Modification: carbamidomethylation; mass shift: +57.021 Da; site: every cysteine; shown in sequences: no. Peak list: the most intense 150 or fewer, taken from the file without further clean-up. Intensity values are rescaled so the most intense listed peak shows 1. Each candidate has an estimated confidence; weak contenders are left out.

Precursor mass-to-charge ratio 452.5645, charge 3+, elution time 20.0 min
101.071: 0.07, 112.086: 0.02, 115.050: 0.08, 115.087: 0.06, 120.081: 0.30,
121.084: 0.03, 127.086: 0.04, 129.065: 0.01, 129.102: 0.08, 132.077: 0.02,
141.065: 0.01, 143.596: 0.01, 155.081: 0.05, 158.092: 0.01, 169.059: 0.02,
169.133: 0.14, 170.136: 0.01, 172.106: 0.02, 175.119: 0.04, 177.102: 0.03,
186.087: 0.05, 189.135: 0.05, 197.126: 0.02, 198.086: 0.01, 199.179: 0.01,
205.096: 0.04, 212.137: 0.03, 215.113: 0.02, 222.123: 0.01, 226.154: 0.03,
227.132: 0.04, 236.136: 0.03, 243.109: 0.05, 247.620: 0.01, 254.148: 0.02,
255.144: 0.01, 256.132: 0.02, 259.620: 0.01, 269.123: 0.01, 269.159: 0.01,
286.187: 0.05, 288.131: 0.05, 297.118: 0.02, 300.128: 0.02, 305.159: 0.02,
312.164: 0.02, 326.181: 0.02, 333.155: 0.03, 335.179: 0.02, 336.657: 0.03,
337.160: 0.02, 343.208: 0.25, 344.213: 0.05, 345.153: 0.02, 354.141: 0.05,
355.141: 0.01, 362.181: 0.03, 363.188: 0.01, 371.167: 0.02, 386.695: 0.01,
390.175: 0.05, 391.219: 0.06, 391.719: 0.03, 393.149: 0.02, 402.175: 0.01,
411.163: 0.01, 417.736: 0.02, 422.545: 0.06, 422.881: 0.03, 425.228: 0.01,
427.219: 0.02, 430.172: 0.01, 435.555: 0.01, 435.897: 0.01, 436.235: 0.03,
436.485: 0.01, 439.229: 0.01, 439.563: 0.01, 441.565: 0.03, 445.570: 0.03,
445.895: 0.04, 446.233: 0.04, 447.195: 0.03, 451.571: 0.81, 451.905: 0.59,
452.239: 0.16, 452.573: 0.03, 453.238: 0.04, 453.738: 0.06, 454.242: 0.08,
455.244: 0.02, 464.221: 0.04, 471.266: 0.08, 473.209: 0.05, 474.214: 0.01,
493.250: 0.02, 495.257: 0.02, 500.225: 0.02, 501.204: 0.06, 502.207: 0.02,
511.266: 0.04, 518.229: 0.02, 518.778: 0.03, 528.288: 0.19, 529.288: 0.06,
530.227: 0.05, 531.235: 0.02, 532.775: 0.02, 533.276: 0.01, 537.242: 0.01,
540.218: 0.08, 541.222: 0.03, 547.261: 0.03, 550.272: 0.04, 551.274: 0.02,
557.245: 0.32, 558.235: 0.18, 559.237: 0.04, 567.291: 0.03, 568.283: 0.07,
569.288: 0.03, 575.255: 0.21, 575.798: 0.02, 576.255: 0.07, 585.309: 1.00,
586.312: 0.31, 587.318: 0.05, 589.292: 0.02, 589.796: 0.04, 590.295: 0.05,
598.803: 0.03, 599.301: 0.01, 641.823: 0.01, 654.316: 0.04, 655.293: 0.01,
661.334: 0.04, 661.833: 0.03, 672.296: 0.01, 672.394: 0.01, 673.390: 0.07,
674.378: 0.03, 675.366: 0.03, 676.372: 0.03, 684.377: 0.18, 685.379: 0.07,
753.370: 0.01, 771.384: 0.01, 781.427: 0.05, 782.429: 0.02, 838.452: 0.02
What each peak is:
- y1+, 189.135
- y2+, 286.187
- y2++, 143.596
- y3+, 343.208
- y3++, 172.106
- y4+, 471.266
- y4++, 236.136
- y5+, 528.288
- y6+, 585.309
- y7+, 684.377
- y8+, 781.427
- y8++, 391.219
- y9+, 838.452
- b2+, 205.096
- b3+, 333.155
- b4+, 390.175
- b5+, 447.195
- b6+, 518.229
- b7+, 575.255
- b9+, 771.384
- y2-NH3+, 269.159
- y3-NH3+, 326.181
- y4-NH3+, 454.242
- y5-NH3+, 511.266
- y5-NH3++, 256.132
- y6-NH3+, 568.283
- b5-NH3+, 430.172
- b6-H2O+, 500.225
- b6-NH3+, 501.204
- b7-H2O+, 557.245
- b7-NH3+, 558.235
- b9-H2O+, 753.370
- a2+, 177.102
- a3+, 305.159
- a4+, 362.181
- a7+, 547.261
- int. GG, 115.050
- int. GP-CO, 127.086
- int. GA, 129.065
- int. GP, 155.081
- int. GQ-CO, 158.092
- int. PV-CO, 169.133
- int. GQ, 186.087
- int. PV, 197.126
- int. GQG, 243.109
- int. GPV, 254.148
- int. GQGG, 300.128
- int. PVGGQ, 439.229
- immonium Q, 101.071
- immonium F, 120.081
- immonium F 13C, 121.084
- int. PV-CO 13C, 170.136
- y3+ 13C, 344.213
- a4+ 13C, 363.188
- y8++ 13C, 391.719
- y4-NH3+ 13C, 455.244
- b6-NH3+ 13C, 502.207
- y5+ 13C, 529.288
- b7-NH3+ 13C, 559.237
- y6-NH3+ 13C, 569.288
- b7+ 13C, 576.255
- y6+ 13C, 586.312
- y6+ 13C2, 587.318
- y7+ 13C, 685.379
- y8+ 13C, 782.429
Peptide call: FGQGGAGPVGGQGPR(+14.02) (confidence 99%)
Explained intensity: 57%
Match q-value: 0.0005
Source protein: Splicing factor, proline- and glutamine-rich (SFPQ, P23246)
Protein positions: 667-681
Taxon: Homo sapiens
Neutral mass: 1354.672 Da
Order taken from the database: F1-G2

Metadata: Organism of origin: Homo sapiens. The protease used was trypsin. The experiment used HCD for fragmentation.